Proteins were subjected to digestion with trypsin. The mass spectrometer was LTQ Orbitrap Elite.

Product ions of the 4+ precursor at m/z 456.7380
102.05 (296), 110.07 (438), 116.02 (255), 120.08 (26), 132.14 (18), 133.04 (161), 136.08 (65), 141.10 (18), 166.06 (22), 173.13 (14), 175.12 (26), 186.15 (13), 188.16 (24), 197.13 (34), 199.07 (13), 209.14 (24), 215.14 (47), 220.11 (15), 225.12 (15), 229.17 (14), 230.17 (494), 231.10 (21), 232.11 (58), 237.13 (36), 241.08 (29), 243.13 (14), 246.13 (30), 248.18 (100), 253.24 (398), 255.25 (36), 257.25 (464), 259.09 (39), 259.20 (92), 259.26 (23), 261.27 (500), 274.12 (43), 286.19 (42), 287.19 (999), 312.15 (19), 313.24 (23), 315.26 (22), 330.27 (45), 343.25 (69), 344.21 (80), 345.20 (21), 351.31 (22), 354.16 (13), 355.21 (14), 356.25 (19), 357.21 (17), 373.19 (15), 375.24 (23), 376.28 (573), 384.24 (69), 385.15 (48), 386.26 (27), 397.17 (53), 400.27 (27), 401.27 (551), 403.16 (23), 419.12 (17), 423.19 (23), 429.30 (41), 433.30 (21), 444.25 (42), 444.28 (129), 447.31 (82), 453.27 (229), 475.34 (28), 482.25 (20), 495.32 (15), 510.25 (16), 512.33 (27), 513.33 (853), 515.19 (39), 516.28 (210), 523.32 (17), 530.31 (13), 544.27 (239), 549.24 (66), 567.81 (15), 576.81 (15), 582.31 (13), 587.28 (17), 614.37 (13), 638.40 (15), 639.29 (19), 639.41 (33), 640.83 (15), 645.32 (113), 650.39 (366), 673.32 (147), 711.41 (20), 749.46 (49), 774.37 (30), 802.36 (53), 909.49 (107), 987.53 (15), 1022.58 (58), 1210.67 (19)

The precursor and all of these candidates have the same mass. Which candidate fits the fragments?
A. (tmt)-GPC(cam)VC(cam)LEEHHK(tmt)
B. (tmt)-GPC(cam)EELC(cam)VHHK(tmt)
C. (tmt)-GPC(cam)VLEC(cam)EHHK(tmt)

(B)
Number of matched b and y ions: 7 for A, 13 for B and 7 for C.

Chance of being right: 99%
Labelled peaks: immonium E = 102.05 | immonium H = 110.07 | immonium C(cam) = 133.04 | VH-CO internal = 209.14 | EL-CO internal = 215.14 | EL-H2O internal = 225.12 | whole tag = 230.17 | EE-CO internal = 231.10 | VH internal = 237.13 | EE-H2O internal = 241.08 | EL internal = 243.13 | LC(cam)-CO internal = 246.13 | EE internal = 259.09 | a1 = 259.20 | LC(cam) internal = 274.12 | b1 = 287.19 | a2 = 356.25 | LC(cam)V internal = 373.19 | y4(2+) = 375.24 | y1 = 376.28 | b2 = 384.24 | ELC(cam)-H2O internal = 385.15 | C(cam)VH internal = 397.17 | ELC(cam) internal = 403.16 | C(cam)EE internal = 419.12 | y2-H2O = 495.32 | LC(cam)VH internal = 510.25 | y2 = 513.33 | a3 = 516.28 | b3 = 544.27 | y8(2+) = 640.83 | a4 = 645.32 | y3 = 650.39 | b4 = 673.32 | y4 = 749.46 | a5 = 774.37 | b5 = 802.36 | y5 = 909.49 | y6 = 1022.58